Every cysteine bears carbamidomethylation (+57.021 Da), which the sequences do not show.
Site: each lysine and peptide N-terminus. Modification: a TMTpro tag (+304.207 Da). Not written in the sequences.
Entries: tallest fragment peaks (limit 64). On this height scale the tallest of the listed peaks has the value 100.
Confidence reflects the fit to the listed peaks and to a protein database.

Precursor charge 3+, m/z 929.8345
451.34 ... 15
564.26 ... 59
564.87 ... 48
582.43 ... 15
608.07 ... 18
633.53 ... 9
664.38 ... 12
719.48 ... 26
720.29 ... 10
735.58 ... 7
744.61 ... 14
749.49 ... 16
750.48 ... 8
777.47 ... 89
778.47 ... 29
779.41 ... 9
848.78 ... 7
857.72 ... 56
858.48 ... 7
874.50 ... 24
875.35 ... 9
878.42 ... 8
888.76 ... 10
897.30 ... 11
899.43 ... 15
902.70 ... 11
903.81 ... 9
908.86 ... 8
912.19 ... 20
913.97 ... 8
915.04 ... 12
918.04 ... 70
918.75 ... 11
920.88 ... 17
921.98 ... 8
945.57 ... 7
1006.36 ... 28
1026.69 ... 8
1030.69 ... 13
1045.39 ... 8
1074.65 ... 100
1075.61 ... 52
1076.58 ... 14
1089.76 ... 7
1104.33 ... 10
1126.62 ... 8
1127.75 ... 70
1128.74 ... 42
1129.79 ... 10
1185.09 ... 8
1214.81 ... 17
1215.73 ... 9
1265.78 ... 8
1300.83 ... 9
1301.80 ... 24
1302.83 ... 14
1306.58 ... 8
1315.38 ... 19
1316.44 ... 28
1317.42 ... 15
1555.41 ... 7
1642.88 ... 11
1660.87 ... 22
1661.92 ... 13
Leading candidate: NTSGLPAEPESVSSPPTLHMK [very high]
Mods: only the fixed ones
Formula: C109[13C]14H201N27[15N]4O39S
Error: +1.7 ppm
Explained intensity: 60%
Bond coverage: 14 of 20
Measured neutral mass: 2786.482 Da
Stretches of unproven order: T2-G4, P9-E10, S11-V12, P16-L18
Peak annotations: 451.34: y1; 582.43: y2; 719.48: y3; 1030.69: y6; 1127.75: y7; 1214.81: y8; 608.07: y8++; 1301.80: y9; 744.61: y11++; 857.72: y13++; 1006.36: y16++; 1185.09: y20++; 664.38: b4; 777.47: b5; 874.50: b6; 945.57: b7; 1074.65: b8; 1300.83: b10; 1660.87: b14; 1642.88: b14-H2O; 749.49: a5; 720.29: y3 M+1; 778.47: b5 M+1; 875.35: b6 M+1; 1075.61: b8 M+1; 1128.74: y7 M+1; 1215.73: y8 M+1; 1302.83: y9 M+1; 1661.92: b14 M+1

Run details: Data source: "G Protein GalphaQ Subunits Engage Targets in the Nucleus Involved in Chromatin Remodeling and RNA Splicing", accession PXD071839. The sample is from Homo sapiens. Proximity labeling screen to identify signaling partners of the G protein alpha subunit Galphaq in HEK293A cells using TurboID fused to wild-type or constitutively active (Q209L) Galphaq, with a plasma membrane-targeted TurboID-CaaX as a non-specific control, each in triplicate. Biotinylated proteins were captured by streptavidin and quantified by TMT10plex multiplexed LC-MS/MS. Protein cleavage by trypsin. Instrument = Orbitrap Fusion; fragmentation = CID. Fragment m/z values are accurate only to about 0.5.